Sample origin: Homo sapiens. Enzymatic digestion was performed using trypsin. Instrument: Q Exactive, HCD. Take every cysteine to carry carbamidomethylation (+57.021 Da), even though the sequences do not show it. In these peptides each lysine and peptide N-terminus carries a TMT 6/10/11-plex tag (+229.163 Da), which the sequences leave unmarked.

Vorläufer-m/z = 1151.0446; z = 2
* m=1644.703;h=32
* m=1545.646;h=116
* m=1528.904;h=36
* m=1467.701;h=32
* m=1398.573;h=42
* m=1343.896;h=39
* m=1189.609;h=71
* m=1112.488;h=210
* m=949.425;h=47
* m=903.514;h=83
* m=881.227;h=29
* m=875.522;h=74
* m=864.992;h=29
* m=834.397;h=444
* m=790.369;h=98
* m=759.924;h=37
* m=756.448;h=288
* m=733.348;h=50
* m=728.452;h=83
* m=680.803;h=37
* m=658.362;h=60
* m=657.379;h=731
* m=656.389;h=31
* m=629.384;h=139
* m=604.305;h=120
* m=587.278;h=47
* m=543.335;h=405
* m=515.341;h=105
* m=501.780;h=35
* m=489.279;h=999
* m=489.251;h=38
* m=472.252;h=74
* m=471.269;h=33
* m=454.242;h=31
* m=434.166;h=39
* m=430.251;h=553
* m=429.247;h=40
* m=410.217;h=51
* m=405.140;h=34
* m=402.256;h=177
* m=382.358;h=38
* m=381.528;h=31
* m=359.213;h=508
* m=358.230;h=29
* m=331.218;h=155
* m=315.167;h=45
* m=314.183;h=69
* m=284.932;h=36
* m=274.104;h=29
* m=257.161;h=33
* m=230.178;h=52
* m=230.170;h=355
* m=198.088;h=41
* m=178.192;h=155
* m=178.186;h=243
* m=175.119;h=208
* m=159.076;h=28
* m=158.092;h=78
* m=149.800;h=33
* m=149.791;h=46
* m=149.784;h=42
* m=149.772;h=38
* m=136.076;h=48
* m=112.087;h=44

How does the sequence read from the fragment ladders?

With m/z 1151.0446 and charge 2+, the precursor has a neutral mass of 2300.075 Da.

y series read C-terminus first; origin at water plus a proton (19.018):
y1 175.119: +156.101 = R
y 489.279: +314.160 = residues not identified by this step
y 604.305: +115.026 = D
y 733.348: +129.043 = E
y 834.397: +101.049 = T
y 949.425: +115.028 = D
y 1112.488: +163.063 = Y
y 1398.573: +286.085 = residues not identified by this step
y 1545.646: +147.073 = F
y 1644.703: +99.057 = V
The gap from the last y ion to the whole peptide (MH+) is 656.38, which corresponds to residues not identified by this step

From the N-terminus, the b series, with one proton (1.007) as its origin:
b1 359.213: +358.206 = E with the terminal +229.16
b2 430.251: +71.038 = A
b3 543.335: +113.084 = L/I
b4 657.379: +114.044 = N
b5 756.448: +99.069 = V
b6 903.514: +147.066 = F
b 1189.609: +286.095 = residues not identified by this step
b 1467.701: +278.092 = a mass that would fit D + Y, or F + M, or M + M(+15.99)

These steps get as far as EALNVF<286.095>YDTED<314.160>R, leaving the gaps open. L stands for leucine or isoleucine, which have the same mass.

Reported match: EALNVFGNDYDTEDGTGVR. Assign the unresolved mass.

286.095 = GND (calculated 286.091)
314.160 = GTGV (calculated 314.159)
Its calculated mass is 2300.076 Da, and the precursor gives 2300.075.

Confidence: 99%
Explained peaks: 112.087 imm R-NH3 | 136.076 imm Y | 158.092 y(1)-NH3 | 159.076 int(GT) | 175.119 y(1) | 230.170 tag ion | 257.161 y(2)-NH3 | 274.104 int(DGT) | 314.183 y(3)-NH3 | 315.167 int(GTGV) | 331.218 a(1) | 359.213 b(1) | 402.256 a(2) | 430.251 b(2) | 434.166 int(FGND) | 471.269 y(5)-H2O | 472.252 y(5)-NH3 | 489.279 y(5) | 515.341 a(3) | 543.335 b(3) | 587.278 y(6)-NH3 | 604.305 y(6) | 629.384 a(4) | 657.379 b(4) | 728.452 a(5) | 733.348 y(7) | 756.448 b(5) | 834.397 y(8) | 875.522 a(6) | 903.514 b(6) | 949.425 y(9) | 1112.488 y(10) | 1189.609 b(9) | 1398.573 y(13) | 1467.701 b(11) | 1545.646 y(14) | 1644.703 y(15)